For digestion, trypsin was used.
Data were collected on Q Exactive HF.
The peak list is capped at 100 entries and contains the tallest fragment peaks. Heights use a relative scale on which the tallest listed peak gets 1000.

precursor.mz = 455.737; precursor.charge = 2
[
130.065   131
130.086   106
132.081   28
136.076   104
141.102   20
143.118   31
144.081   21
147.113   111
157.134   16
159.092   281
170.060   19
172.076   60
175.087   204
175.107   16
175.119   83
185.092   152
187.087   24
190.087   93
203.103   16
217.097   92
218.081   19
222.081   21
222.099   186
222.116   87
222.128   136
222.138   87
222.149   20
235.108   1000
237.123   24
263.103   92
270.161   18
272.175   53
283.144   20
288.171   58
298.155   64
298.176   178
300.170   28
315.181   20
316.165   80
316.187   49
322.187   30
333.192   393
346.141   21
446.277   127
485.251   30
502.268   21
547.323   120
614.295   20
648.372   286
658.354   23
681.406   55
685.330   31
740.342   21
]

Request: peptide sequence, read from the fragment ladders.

The precursor appears at m/z 455.737 with charge 2+; its neutral mass is 909.459 Da.

Stepping through the y ions from the C-terminus, beginning from water plus a proton (19.018):
y1 147.113: +128.095 = K
y2 333.192: +186.079 = W
y3 446.277: +113.085 = L/I
y4 547.323: +101.046 = T
y5 648.372: +101.049 = T
Whole peptide (MH+) minus the last y ion: 262.09 = a gap that fits D + F, or M + M (order open)

What the steps support is {262.09}TTLWK; they leave the rest open. Leu and Ile weigh the same, so both are written L.

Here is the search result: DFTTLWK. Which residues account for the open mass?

262.09: DF, 262.095 by calculation
Peptide mass: 909.460 Da (calculated).

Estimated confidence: 99%
Matched peaks:
147.113: y1
333.192: y2
446.277: y3
547.323: y4
648.372: y5
263.103: b2
130.086: y1-NH3
315.181: y2-H2O
316.165: y2-NH3
346.141: b3-H2O
235.108: a2
175.107: int(TT-CO)
185.092: int(TT-H2O)
203.103: int(TT)
272.175: int(LW-CO)
298.176: int(TTL-H2O)
300.170: int(LW)
316.187: int(TTL)
502.268: int(TTLW)
159.092: W immonium